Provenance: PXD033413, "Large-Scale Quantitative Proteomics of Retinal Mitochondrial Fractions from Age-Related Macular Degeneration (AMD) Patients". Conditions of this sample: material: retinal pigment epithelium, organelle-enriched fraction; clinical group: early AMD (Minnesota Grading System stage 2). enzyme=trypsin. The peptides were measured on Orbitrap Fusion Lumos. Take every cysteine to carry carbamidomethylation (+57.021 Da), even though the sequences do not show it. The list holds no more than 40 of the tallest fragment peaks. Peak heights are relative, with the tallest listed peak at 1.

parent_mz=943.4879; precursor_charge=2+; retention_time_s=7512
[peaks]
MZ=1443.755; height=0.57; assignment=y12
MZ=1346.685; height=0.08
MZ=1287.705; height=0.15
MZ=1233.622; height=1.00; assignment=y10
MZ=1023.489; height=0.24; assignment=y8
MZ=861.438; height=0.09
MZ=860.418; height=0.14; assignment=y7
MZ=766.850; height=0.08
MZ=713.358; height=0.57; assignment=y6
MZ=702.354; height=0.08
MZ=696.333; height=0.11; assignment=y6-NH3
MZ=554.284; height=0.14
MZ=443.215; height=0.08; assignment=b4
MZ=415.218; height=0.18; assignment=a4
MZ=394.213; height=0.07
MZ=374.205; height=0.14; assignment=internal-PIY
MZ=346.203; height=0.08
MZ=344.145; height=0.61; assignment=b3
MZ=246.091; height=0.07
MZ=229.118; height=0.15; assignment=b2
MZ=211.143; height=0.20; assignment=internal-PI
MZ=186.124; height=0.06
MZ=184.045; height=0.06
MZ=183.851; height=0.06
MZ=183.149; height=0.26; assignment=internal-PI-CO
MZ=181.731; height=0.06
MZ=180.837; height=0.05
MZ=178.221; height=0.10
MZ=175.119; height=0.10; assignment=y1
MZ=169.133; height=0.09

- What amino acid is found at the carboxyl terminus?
  R = arginine.

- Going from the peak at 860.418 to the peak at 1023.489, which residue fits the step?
  The spacing comes out at 163.071. That corresponds to tyrosine (Y), residue mass 163.063.

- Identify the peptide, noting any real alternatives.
  VEDVPIPIYFPPESQR (99%)

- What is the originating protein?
  Large ribosomal subunit protein bL28m (MRPL28, Q13084), residues 62 to 77.

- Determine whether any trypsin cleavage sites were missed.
  Missed cleavages: none.